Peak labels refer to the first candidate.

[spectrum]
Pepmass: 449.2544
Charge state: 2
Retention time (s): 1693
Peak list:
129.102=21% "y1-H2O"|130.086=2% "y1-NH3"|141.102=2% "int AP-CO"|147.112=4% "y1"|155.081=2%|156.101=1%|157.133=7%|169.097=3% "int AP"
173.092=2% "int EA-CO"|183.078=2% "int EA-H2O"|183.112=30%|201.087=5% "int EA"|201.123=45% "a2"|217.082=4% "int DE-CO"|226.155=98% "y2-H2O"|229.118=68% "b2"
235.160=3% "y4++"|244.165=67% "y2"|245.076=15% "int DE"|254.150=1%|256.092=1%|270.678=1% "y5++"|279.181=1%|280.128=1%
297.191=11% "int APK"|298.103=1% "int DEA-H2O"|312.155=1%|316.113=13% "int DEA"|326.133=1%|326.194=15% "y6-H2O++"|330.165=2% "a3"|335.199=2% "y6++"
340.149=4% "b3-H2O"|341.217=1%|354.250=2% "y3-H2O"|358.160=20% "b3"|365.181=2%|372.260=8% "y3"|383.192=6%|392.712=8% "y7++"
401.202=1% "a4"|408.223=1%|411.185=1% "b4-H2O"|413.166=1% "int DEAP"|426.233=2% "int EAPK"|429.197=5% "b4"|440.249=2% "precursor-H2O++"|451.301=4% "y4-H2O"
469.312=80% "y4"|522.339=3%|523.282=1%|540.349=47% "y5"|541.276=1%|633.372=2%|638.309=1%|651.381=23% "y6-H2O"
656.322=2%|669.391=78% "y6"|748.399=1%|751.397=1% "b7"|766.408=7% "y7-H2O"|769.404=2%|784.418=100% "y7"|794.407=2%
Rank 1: LDEAPKPK, 99%
Theoretical neutral mass: 896.4967 Da
Intensity explained: 91%
Cleavages seen: 7 of 7
Protein match: Splicing factor YJU2 (YJU2, Q9BW85)
Organism: Homo sapiens
Neutral mass: 896.494 Da

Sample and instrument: The sample originates from Homo sapiens. Fragmentation technique: HCD.